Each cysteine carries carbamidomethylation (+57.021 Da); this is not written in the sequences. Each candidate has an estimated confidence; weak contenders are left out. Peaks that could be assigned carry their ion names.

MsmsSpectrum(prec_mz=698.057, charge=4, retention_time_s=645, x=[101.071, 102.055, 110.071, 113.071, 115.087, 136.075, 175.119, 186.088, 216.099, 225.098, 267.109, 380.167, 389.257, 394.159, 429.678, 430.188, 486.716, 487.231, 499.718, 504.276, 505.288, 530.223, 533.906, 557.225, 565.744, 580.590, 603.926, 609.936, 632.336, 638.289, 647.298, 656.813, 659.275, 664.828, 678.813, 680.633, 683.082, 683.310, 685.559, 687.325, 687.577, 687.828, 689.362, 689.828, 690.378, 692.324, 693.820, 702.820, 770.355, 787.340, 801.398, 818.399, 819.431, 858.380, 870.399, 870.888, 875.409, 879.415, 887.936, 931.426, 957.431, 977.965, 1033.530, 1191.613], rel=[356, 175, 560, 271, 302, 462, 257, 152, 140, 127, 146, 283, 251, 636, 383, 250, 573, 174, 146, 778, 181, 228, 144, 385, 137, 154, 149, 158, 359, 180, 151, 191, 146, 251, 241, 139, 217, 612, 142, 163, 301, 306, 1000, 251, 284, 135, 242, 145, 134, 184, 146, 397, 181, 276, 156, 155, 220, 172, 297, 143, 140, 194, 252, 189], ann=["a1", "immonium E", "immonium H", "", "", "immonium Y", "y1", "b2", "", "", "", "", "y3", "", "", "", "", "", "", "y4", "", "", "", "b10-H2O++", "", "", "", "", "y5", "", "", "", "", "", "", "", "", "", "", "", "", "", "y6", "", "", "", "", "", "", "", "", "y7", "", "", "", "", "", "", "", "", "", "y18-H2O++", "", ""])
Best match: QGSHYDQ[Deamidated]AQDSSRHSASQEGQDTIR, unlikely, 25%; or QGSHYDQAQ[Deamidated]DSSRHSASQEGQDTIR, unlikely, 20%; or QGSHYDQAQDSSRHSASQ[Deamidated]EGQDTIR, unlikely, 20%; or QGSHYDQAQDSSRHSASQEGQDTIR picked at isotope +1, unlikely, 15%
Observed mass: 2788.199 Da

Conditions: Derived from Homo sapiens. The protein sample was treated with trypsin for digestion. Fragmented by HCD.